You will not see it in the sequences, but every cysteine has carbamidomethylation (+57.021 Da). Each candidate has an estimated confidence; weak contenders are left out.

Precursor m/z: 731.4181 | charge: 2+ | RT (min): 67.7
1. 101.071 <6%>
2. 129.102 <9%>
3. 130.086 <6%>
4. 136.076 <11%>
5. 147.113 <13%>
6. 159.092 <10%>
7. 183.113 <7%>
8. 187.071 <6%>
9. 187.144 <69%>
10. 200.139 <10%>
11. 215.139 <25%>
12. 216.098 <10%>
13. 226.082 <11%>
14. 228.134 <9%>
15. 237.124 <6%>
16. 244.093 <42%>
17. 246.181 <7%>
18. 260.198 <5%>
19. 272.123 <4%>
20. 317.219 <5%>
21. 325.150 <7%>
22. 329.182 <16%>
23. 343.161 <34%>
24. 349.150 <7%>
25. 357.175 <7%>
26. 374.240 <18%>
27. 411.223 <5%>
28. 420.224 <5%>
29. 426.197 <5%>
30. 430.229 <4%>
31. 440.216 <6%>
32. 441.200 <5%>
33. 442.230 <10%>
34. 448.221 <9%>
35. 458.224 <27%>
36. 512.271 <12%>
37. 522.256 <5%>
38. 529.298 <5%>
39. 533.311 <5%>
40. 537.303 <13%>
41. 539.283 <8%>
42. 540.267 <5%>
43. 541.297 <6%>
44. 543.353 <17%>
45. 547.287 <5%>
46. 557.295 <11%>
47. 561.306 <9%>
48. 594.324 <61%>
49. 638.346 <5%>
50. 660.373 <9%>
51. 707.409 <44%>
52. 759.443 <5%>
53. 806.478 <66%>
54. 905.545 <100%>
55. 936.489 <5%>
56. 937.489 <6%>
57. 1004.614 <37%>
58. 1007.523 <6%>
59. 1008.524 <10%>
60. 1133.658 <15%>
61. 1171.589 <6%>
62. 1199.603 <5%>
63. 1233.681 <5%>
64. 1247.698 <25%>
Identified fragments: y1 +K 147.113, y2 +V 246.181, y3 +A 317.219, y4 +G 374.240, y5 +Y 537.303, y6 +G 594.324, y7 +I 707.409, y8 +V 806.478, y9 +V 905.545, y10 +V 1004.614, y11 +E 1133.658, y12 +N 1247.698, b2 +TL 215.139, b3 +N 329.182, b4 +E 458.224, b5 +V 557.295, y1-H2O 129.102, y1-NH3 130.086, b4-H2O 440.216, b4-NH3 441.200, b5-H2O 539.283, b5-NH3 540.267, b6-H2O 638.346, a2 187.144, a4 430.229, a5 529.298, int(LN-CO) 200.139, int(NE-CO) 216.098, int(NE-H2O) 226.082, int(LN) 228.134, int(NE) 244.093, int(NEV-H2O) 325.150, int(NEV) 343.161, int(GYGA) 349.150, int(LNE) 357.175, int(NEVV) 442.230, imm Y 136.076
Likeliest peptide: TLNEVVVIGYGAVK, 99%
PTMs: none; Bond coverage: 12 of 13; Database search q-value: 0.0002; From protein: Outer membrane protein (PBR_0332, D8DXY3); Organism: Segatella baroniae; Order not fixed by the main ion series: T1-L2

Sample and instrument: Biological source: Segatella baroniae B14. Experimental condition: strain: B14; material: cells; medium: M2-B. Enzyme used for proteolysis: trypsin. Precursors were fragmented using HCD; instrument: Q Exactive HF.